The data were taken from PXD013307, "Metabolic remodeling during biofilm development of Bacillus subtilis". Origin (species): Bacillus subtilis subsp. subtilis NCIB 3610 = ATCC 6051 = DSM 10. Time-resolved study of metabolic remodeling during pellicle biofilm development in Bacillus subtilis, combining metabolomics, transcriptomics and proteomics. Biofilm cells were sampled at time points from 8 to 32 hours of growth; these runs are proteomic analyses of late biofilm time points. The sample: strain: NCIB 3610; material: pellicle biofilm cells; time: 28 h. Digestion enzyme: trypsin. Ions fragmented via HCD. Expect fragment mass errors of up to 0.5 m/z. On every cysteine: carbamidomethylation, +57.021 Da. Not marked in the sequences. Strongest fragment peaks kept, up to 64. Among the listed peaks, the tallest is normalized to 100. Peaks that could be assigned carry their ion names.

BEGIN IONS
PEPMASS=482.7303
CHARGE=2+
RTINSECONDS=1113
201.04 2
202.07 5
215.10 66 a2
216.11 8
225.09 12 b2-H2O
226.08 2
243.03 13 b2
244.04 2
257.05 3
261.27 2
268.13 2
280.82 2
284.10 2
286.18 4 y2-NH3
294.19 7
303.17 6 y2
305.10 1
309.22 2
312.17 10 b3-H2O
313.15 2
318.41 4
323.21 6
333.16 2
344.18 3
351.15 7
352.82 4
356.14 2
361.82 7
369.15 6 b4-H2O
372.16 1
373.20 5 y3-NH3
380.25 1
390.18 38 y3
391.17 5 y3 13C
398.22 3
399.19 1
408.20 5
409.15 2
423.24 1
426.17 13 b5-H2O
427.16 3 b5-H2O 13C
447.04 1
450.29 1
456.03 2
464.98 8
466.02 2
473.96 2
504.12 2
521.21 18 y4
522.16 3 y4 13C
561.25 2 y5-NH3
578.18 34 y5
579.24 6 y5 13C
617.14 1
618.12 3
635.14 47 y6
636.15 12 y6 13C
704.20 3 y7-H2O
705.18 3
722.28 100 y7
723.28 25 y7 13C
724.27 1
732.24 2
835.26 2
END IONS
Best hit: ELSGGMSQR
Confidence in the match: 0.99
Modifications: none; Chemical formula: C37H65N13O15S; Theoretical neutral mass: 963.4444 Da; Matched intensity: 78%; Bond coverage: 6 of 8; Precursor neutral mass: 963.446 Da